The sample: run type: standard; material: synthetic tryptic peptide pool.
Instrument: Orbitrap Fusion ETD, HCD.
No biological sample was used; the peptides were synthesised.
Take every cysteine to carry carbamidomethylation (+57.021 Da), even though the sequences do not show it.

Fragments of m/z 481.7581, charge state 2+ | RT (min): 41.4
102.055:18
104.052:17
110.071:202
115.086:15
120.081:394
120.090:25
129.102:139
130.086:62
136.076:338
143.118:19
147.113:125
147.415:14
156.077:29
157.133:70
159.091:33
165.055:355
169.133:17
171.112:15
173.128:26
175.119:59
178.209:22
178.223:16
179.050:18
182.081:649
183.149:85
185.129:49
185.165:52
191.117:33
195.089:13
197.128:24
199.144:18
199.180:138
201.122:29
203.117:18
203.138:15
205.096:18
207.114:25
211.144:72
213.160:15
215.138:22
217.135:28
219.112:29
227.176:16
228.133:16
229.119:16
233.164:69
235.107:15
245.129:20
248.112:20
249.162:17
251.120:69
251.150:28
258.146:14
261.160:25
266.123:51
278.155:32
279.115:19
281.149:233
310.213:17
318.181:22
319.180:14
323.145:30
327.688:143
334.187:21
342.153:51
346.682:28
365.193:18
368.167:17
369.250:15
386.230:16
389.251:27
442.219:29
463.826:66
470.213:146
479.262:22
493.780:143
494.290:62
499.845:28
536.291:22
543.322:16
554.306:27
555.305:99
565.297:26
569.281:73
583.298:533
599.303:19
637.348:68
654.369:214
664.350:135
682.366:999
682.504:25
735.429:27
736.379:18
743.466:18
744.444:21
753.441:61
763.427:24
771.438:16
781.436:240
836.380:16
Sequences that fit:
* GAHGFLVVY - firm
PTMs: none
Chemical formula: C47H67N11O11
Calculated mass: 961.5022 Da
Intensity explained: 61%
Bonds covered: 6 of 8
Explained peaks:
ion	m/z
y1 +Y	182.081
y2 +V	281.149
b3 +GAH	266.123
b4 +G	323.145
b5 +F	470.213
b6 +L	583.298
b7 +V	682.366
b8 +V	781.436
b3-H2O	248.112
b7-H2O	664.350
b8-H2O	763.427
a5	442.219
a6	555.305
a7	654.369
a8	753.441
internal LV-CO	185.165
internal HG	195.089
internal VV	199.144
internal GF	205.096
internal LV	213.160
internal FL-CO	233.164
internal FL	261.160
internal GFL	318.181
internal HGF	342.153
imm(H)	110.071
imm(F)	120.081
imm(Y)	136.076